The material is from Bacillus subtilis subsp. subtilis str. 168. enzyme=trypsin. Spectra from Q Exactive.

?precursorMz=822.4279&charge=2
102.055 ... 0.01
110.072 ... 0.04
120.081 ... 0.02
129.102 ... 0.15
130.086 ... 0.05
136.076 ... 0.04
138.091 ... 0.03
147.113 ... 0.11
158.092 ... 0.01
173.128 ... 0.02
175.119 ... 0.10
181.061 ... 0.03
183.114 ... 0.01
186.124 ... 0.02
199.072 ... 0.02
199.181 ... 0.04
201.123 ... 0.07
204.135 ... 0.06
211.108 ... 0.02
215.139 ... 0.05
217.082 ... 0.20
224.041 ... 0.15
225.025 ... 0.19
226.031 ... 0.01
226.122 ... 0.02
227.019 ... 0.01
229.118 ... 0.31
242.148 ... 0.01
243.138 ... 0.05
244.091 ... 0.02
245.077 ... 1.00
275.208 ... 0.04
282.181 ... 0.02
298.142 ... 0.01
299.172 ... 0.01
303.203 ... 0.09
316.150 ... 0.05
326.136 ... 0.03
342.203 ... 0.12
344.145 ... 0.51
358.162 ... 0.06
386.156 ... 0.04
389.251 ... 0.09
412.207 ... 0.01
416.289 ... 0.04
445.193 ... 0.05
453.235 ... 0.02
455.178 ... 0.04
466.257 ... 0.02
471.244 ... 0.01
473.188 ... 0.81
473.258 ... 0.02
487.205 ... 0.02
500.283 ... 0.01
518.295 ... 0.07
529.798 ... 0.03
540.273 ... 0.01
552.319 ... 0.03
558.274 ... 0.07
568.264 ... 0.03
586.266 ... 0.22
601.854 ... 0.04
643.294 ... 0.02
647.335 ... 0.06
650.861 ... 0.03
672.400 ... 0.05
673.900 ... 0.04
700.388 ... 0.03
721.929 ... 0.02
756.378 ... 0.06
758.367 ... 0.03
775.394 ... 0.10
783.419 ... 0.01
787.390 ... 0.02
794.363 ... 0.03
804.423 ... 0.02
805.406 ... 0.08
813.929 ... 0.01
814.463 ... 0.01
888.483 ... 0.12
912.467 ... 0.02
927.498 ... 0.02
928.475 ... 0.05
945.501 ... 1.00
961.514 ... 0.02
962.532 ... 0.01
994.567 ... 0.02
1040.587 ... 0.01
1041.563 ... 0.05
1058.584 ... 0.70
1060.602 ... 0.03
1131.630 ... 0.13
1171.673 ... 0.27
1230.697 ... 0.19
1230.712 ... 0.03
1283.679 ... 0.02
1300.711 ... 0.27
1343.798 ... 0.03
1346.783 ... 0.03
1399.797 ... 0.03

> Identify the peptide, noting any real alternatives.
DEVEIIGLQEENKK, 0.99

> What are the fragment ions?
y(1)+ (147.113), y(2)+ (275.208), y(3)+ (389.251), y(4)+ (518.295), y(5)+ (647.335), y(6)+ (775.394), y(7)+ (888.483), y(8)+ (945.501), y(8)++ (473.258), y(9)+ (1058.584), y(9)++ (529.798), y(10)+ (1171.673), y(11)+ (1300.711), y(11)++ (650.861), y(12)++ (700.388), b(2)+ (245.077), b(3)+ (344.145), b(4)+ (473.188), b(5)+ (586.266), b(7)+ (756.378), y(1)-H2O+ (129.102), y(1)-NH3+ (130.086), y(4)-H2O+ (500.283), y(6)-NH3+ (758.367), y(8)-H2O+ (927.498), y(8)-NH3+ (928.475), y(9)-NH3+ (1041.563), y(11)-NH3+ (1283.679), b(3)-H2O+ (326.136), b(4)-H2O+ (455.178), b(5)-H2O+ (568.264), a(2)+ (217.082), a(3)+ (316.150), a(4)+ (445.193), a(5)+ (558.274), EV-CO internal (201.123), EV-H2O internal (211.108), EV internal (229.118), LQ internal (242.148), EN internal (244.091), GLQ internal (299.172), VEI internal (342.203), EVE internal (358.162), EVEI internal (471.244), imm E (102.055)

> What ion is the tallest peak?
At m/z 945.501: y(8)+, corresponding to the last 8 residues (GLQEENKK), charge 1+.

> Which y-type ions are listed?
y1, y2, y3, y4, y5, y6, y7, y8, y9, y10, y11 and y12.